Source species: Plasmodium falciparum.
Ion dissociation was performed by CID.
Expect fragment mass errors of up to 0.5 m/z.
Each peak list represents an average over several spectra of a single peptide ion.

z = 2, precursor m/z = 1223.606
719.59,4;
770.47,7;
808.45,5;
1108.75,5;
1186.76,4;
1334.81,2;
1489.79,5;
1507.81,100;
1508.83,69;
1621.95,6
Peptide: YFILSDSLPLDSLLVEDTT[+79.9663]PK
Estimated confidence: 0.40
Close rivals: YFILSDSLPLDSLLVEDT[+79.9663]TPK (0.10); YFILSDSLPLDS[+79.9663]LLVEDTTPK (0.10)
The doubt is over which residue is modified.
Peak labels (best match): 770.47 y6 | 1507.81 y13 | 1489.79 y13-H2O | 808.45 b7-H2O | 1508.83 y13 isotope